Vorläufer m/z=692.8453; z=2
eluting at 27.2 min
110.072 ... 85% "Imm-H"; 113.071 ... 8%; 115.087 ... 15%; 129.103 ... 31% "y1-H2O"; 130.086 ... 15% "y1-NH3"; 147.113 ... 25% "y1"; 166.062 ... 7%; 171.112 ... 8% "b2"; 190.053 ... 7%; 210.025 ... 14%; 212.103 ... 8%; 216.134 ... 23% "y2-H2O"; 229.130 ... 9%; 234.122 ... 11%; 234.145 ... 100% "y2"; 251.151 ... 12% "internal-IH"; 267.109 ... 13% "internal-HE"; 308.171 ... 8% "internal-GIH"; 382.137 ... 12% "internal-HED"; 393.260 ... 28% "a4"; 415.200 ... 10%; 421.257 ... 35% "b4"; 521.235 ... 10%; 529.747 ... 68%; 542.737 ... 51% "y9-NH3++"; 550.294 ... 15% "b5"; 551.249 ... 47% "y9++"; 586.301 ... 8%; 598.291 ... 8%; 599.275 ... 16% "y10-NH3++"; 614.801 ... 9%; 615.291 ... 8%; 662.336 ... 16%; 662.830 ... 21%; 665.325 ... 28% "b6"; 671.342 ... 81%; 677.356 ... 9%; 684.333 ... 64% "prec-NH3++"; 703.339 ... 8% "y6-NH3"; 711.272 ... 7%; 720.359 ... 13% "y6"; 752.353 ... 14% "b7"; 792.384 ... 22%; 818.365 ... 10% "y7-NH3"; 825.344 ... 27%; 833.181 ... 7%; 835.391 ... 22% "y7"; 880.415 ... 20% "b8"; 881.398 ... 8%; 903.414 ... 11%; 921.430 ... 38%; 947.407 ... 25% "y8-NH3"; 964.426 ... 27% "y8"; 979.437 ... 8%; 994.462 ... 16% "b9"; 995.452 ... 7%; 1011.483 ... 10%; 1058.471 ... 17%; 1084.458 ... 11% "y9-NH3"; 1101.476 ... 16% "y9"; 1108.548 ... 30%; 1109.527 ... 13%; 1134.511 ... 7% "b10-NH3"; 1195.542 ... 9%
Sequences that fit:
- LGIHEDSQNR(cit)SK, strong
PTMs: citrullination on R10; Formula: C56H93N19O22; Theoretical neutral mass: 1383.6743 Da; Matched intensity: 60%; Bonds covered: 10 of 11; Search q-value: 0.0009; Measured neutral mass: 1383.676 Da

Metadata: The enzyme used for digestion was trypsin. Instrument: Q Exactive, HCD.